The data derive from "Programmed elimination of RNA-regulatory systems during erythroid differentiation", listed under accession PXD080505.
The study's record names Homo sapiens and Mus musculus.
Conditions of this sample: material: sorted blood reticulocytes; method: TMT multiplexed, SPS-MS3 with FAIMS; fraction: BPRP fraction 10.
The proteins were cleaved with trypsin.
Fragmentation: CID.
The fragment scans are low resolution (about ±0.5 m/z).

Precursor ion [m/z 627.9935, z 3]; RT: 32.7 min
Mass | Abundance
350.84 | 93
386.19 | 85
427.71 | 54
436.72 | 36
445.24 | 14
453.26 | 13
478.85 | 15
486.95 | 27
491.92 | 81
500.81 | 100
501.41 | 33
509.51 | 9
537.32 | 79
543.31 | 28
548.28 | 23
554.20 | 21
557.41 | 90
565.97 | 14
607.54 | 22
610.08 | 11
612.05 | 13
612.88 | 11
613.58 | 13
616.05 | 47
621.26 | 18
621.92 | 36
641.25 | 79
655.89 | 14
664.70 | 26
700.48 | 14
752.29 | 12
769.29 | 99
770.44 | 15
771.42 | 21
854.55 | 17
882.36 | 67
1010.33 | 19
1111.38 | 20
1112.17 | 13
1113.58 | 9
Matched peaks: b(4)^2+ at 350.84, b(5)^2+ at 386.19, b(6)^2+ at 436.72, y(3) at 453.26, b(7)-H2O^2+ at 491.92, b(7)^2+ at 500.81, b(3) at 537.32, b(8)-H2O^2+ at 548.28, y(4) at 554.20, b(8)^2+ at 557.41, b(9)^2+ at 621.26, y(5) at 641.25, b(10)-H2O^2+ at 655.89, b(4) at 700.48, y(6)-NH3 at 752.29, y(6) at 769.29, b(5) at 771.42, b(13)^2+ at 854.55, y(7) at 882.36, y(8) at 1010.33, y(9) at 1111.38, b(8) at 1113.58
Peptide call: [TMT6plex]-LGHYATQLQSTYDR, 0.99
Modifications: a TMT 6/10/11-plex tag on the N-terminus | Error: +0.2 ppm | Matched intensity: 72% | Bond coverage: 10 of 13 | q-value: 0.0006 | Observed mass: 1880.959 Da | Order not shown by the fragments: L1-H3, Y12-D13